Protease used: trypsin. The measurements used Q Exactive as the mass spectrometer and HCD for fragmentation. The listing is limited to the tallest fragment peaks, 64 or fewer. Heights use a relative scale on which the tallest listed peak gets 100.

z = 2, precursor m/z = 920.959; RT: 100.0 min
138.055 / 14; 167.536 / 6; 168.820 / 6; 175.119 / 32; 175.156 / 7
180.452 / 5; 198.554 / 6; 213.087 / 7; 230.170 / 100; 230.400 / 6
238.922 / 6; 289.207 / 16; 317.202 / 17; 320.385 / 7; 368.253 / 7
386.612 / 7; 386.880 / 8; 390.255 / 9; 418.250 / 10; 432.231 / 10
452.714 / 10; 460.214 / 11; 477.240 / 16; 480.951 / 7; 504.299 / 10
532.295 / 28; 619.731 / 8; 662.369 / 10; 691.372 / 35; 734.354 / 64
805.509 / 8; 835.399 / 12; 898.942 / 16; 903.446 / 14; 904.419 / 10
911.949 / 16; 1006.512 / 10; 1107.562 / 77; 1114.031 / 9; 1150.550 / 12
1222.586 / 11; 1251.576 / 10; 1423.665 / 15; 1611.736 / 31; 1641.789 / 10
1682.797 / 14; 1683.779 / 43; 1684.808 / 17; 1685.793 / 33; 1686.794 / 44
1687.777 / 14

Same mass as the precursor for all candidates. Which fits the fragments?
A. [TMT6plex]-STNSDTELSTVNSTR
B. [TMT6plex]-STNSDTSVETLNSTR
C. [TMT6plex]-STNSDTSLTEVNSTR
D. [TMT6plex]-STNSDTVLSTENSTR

Answer B: [TMT6plex]-STNSDTSVETLNSTR.

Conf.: 0.99
Fragment matches: 175.12 -> y1; 477.24 -> y4; 691.37 -> y6; 1006.51 -> y9; 1107.56 -> y10; 1222.59 -> y11; 1423.67 -> y13; 317.20 -> b1; 418.25 -> b2; 532.30 -> b3; 734.35 -> b5; 835.40 -> b6; 1150.55 -> b9; 1251.58 -> b10; 460.21 -> y4-NH3; 904.42 -> b7-H2O; 289.21 -> a1; 390.26 -> a2; 504.30 -> a3; 911.95 -> p-H2O++; 230.17 -> tag ion